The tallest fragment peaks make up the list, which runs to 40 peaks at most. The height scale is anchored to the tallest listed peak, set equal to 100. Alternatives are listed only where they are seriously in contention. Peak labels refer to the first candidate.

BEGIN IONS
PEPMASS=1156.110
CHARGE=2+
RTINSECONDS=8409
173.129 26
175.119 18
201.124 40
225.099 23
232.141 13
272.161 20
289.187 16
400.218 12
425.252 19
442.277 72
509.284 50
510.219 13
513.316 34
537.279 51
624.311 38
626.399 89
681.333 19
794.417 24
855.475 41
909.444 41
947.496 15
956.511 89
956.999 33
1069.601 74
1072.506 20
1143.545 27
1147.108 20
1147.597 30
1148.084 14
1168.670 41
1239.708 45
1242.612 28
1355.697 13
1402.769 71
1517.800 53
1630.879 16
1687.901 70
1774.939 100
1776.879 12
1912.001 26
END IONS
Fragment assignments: 175.119 is y1 +R; 232.141 is y2 +G; 442.277 is y4 +PL; 513.316 is y5 +A; 626.399 is y6 +I; 855.475 is y9 +GGD; 956.511 is y10 +T; 1069.601 is y11 +L; 1168.670 is y12 +V; 1239.708 is y13 +A; 1402.769 is y14 +Y; 1517.800 is y15 +D; 1630.879 is y16 +L; 1687.901 is y17 +G; 1774.939 is y18 +S; 1912.001 is y19 +H; 201.124 is b2 +SL; 272.161 is b3 +A; 400.218 is b4 +Q; 537.279 is b5 +H; 624.311 is b6 +S; 681.333 is b7 +G; 794.417 is b8 +L; 909.444 is b9 +D; 1072.506 is b10 +Y; 1143.545 is b11 +A; 1242.612 is b12 +V; 1355.697 is b13 +L; 425.252 is y4-NH3; 947.496 is y19-H2O 2+; 173.129 is a2; 509.284 is a5; 1147.108 is p-H2O 2+; 1147.597 is p-NH3 2+; 225.099 is internal-HS
Peptide matches: {"SLAQHSGLDYAVLTGGDIAPLGR": "99%"}
Chemical formula: C101H163N29O33 | Theoretical neutral mass: 2310.1968 Da | Backbone bonds with an ion: 18 of 22 | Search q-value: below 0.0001 | Protein: ATPase family AAA domain-containing protein 3 (atad-3, Q20748) | Species: Caenorhabditis elegans | Measured neutral mass: 2310.205 Da | Stretches of unproven order: S1-L2, G15-D17, P20-L21

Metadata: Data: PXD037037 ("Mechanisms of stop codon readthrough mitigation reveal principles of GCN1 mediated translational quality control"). Species in the dataset: Caenorhabditis elegans and Homo sapiens. Peptides were generated by digestion with trypsin. The measurements used Q Exactive HF as the mass spectrometer and HCD for fragmentation.